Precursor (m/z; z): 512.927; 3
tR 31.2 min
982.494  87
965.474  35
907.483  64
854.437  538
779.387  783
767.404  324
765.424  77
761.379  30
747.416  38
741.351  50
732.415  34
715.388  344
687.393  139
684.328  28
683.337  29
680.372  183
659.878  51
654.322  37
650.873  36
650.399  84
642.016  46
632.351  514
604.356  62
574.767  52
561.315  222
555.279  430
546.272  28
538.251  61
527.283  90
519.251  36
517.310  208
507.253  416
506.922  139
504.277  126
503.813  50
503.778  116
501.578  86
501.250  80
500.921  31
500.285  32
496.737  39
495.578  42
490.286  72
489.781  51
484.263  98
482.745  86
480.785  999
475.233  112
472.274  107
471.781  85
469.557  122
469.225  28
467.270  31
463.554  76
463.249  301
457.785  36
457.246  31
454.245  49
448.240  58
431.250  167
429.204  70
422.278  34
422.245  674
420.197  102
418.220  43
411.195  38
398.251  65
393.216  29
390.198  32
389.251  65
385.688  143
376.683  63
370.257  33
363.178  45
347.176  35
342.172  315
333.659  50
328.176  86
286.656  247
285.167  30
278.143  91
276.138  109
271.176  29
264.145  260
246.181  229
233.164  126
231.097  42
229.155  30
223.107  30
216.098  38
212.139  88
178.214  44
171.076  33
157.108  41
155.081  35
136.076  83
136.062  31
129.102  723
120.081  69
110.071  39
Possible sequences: {"FRNHQSSYQTRL": 0.99}
Elemental formula: C66H101N23O20 | Calculated mass: 1535.7593 Da | Matched intensity: 30% | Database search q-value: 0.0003 | Source protein: Serum paraoxonase/arylesterase 1 (PON1, P27169) | Location: 17-28 | Organism: Homo sapiens | Order not shown by the fragments: F1-N3, T10-L12
Peaks accounted for: 110.071 = immonium H, 120.081 = immonium F, 136.076 = immonium Y, 271.176 = y(2)-NH3, 278.143 = b(4)++, 333.659 = b(5)-NH3++, 342.172 = b(5)++, 376.683 = b(6)-H2O++, 385.688 = b(6)++, 389.251 = y(3), 418.220 = b(3), 420.197 = b(7)-H2O++, 429.204 = b(7)++, 482.745 = y(8)-H2O++, 500.285 = y(4)-NH3, 506.922 = parent-H2O+++, 507.253 = parent-NH3+++, 517.310 = y(4), 527.283 = a(4), 538.251 = b(4)-NH3, 555.279 = b(4), 574.767 = b(9)++, 680.372 = y(5), 683.337 = b(5), 767.404 = y(6), 854.437 = y(7), 965.474 = y(8)-NH3, 982.494 = y(8)

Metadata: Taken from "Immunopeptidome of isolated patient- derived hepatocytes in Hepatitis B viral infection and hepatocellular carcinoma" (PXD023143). Biological source: Homo sapiens. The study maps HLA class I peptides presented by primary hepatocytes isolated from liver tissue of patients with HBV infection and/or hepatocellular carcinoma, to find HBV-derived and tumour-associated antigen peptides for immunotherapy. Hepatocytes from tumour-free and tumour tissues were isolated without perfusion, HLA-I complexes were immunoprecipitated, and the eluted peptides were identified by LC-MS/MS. No digest: the peptides were measured without adding a protease. Fragmentation: HCD; instrument: Orbitrap Fusion Lumos.